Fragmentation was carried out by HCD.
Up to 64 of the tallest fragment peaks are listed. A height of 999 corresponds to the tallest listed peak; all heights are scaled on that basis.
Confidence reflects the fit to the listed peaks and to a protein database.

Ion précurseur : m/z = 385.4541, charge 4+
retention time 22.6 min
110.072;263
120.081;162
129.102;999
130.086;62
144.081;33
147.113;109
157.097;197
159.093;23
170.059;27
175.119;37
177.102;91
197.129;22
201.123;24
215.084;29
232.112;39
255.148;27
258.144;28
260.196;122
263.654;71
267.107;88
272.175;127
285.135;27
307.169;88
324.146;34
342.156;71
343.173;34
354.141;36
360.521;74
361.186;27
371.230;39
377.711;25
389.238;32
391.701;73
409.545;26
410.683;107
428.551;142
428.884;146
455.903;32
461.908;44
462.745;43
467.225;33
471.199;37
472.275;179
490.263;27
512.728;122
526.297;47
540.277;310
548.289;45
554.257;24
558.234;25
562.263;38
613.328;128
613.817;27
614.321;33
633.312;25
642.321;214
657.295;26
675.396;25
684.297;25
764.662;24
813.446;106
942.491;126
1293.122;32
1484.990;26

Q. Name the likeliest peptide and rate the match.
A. {"GVVGFHESLSHELK": "confident, 99%"}

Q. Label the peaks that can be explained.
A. y1 = 147.11 | y2 = 260.20 | y3 = 389.24 | y4 = 526.30 | y4^2 = 263.65 | y5 = 613.33 | y5^2 = 307.17 | y7 = 813.45 | y8 = 942.49 | y9^2 = 540.28 | y9^3 = 360.52 | y10^2 = 613.82 | y10^3 = 409.55 | y11^2 = 642.32 | y11^3 = 428.55 | b2 = 157.10 | y1-NH3 = 130.09 | y3-H2O = 371.23 | y8-H2O^2 = 462.75 | y11-H2O^2 = 633.31 | a2 = 129.10 | int SL = 201.12 | int HE = 267.11 | int FH = 285.14 | int GFH = 342.16 | int HES = 354.14 | int HESL = 467.23 | int GFHE = 471.20 | imm H = 110.07 | imm F = 120.08 | y11^3 M+1 = 428.88 | y10^2 M+1 = 614.32

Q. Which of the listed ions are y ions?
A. y1, y2, y3, y4, y5, y7, y8, y9, y10 and y11.